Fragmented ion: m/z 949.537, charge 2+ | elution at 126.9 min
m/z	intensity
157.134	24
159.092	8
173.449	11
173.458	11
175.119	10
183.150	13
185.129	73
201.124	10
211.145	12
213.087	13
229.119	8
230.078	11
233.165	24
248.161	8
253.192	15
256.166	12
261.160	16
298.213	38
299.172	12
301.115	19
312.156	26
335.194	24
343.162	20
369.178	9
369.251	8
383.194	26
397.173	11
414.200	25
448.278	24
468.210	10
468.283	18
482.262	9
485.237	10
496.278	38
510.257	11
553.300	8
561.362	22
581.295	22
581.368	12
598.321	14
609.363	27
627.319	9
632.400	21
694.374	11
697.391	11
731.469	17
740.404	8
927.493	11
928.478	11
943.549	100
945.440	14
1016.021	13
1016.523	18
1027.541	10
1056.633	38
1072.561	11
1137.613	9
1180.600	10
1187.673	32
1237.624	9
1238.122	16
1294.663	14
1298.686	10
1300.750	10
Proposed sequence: IALANDLMLPDVALLSTK (99%)
Modifications: none
Formula: C85H148N20O26S
Calculated monoisotopic mass: 1897.0594 Da
Backbone bonds with an ion: 13 of 17
Source protein: Alcohol dehydrogenase, iron-dependent (adh, D5REA9)
Position in protein: 146-163
Organism: Fusobacterium nucleatum
Observed mass: 1897.059 Da
Residues whose order the peaks leave open: I1-A2, N5-D6, P10-D11, T17-K18
Labelled peaks: a2 at 157.134; internal LP-CO at 183.150; b2 at 185.129; internal LS at 201.124; internal LP at 211.145; internal PD at 213.087; internal DL at 229.119; internal ND at 230.078; y2 at 248.161; internal ALA at 256.166; b3 at 298.213; internal LAN at 299.172; internal AND at 301.115; internal PDV at 312.156; y3 at 335.194; internal NDL at 343.162; b4 at 369.251; internal PDVA at 383.194; internal LAND at 414.200; y4 at 448.278; internal PDVAL at 496.278; y5 at 561.362; b6-NH3 at 581.295; b6 at 598.321; internal PDVALL at 609.363; y6 at 632.400; b7-NH3 at 694.374; y7 at 731.469; y9 at 943.549; y10 at 1056.633; y11 at 1187.673; y12 at 1300.750

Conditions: Organism(s): Fusobacterium nucleatum subsp. nucleatum ATCC 23726. Experimental condition: strain: ATCC 23726; material: cells; genome: NZ_CP028109.1. The digesting enzyme was trypsin. Fragmentation was carried out by HCD, with Orbitrap Fusion as the instrument.